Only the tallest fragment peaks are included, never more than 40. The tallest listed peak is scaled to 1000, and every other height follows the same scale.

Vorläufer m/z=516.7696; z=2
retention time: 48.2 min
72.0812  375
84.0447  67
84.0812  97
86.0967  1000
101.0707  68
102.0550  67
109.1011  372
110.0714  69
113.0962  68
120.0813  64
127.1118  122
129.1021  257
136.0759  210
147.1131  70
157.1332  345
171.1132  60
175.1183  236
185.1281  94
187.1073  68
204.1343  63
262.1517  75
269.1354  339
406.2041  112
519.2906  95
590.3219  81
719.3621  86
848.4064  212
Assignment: ALEEALGSSR [almost certain, 99%]
Modified residues: none; Molecular formula: C42H73N13O17; Bonds covered: 7 of 9; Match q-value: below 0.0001; Species: Chlamydomonas reinhardtii; Residues whose order the peaks leave open: A1-L2, G7-S8
Peak annotations: 84.0447 immonium E-18 | 86.0967 immonium L/I | 102.0550 immonium E | 157.1332 a2 | 171.1132 LG internal | 175.1183 y1 | 185.1281 b2 | 262.1517 y2 | 406.2041 y4 | 519.2906 y5 | 590.3219 y6 | 719.3621 y7 | 848.4064 y8

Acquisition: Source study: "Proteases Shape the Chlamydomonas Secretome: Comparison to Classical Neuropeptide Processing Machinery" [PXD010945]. Sample organism: Chlamydomonas reinhardtii. The sample: material: soluble secretome of mating gametes; extract: SDS-PAGE gel slice, tryptic digest. Digest: trypsin. Source instrument: Orbitrap Fusion.